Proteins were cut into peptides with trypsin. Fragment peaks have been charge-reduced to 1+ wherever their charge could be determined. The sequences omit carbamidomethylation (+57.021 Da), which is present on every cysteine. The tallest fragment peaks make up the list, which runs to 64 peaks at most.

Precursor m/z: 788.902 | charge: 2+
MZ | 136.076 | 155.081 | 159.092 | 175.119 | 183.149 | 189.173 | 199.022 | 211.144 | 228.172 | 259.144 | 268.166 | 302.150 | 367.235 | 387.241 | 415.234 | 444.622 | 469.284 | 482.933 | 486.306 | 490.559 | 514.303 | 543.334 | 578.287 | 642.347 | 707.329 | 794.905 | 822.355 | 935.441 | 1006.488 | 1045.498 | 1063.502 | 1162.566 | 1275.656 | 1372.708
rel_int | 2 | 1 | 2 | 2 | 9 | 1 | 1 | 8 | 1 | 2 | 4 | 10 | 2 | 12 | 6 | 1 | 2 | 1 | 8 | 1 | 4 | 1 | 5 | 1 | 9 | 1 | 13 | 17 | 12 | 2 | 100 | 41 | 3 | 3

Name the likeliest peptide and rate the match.
FGPLVGAIDEGTSSAR (almost certain)

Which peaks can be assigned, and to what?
[(155.081, "internal-GP"), (175.119, "y1"), (183.149, "internal-PL-CO"), (211.144, "internal-PL"), (268.166, "internal-GPL"), (302.150, "b3"), (367.235, "internal-GPLV"), (387.241, "a4"), (415.234, "b4"), (486.306, "a5"), (514.303, "b5"), (578.287, "y6"), (707.329, "y7"), (822.355, "y8"), (935.441, "y9"), (1006.488, "y10"), (1045.498, "y11-H2O"), (1063.502, "y11"), (1162.566, "y12"), (1275.656, "y13"), (1372.708, "y14")]

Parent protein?
Probable glycerol kinase (LOC113500107, A0A7E5W8T6, Trichoplusia ni), residues 7 to 22.